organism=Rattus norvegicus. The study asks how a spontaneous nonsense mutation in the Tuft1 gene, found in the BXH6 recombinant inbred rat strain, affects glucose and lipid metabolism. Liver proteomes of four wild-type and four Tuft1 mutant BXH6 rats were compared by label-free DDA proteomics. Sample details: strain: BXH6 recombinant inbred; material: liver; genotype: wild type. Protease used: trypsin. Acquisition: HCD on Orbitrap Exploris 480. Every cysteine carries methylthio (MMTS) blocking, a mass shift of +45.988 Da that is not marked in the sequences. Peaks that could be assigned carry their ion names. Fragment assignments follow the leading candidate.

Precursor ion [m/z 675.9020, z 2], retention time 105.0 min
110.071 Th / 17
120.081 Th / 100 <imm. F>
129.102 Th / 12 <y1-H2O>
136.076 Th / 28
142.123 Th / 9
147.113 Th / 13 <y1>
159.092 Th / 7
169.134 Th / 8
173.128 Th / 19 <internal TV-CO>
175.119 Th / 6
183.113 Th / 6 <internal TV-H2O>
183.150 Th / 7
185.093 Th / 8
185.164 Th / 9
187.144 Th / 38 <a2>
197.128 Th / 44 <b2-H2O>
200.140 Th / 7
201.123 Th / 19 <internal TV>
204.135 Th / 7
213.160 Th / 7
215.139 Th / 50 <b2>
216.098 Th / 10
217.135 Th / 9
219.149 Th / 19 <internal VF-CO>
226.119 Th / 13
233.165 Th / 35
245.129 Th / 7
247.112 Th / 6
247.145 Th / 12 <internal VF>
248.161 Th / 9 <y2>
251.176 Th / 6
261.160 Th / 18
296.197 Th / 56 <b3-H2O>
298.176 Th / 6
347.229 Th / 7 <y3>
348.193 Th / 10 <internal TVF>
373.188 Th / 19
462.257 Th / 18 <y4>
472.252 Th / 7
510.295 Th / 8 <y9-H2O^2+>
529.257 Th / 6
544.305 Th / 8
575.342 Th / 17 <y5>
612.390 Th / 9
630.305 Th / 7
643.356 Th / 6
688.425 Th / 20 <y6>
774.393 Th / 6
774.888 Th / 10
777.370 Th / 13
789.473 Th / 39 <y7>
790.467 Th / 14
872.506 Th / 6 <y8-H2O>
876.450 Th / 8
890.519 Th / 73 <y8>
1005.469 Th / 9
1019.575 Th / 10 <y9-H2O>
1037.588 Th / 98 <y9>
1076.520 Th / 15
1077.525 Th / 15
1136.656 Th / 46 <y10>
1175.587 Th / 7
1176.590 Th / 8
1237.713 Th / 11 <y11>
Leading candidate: LTVFTTLIDVTK
Confidence: 99%
Mods: none
Formula: C63H107N13O19
Theoretical neutral mass: 1349.7806 Da
Bond coverage: 11 of 11
Taxon: Rattus norvegicus
Stretches of unproven order: none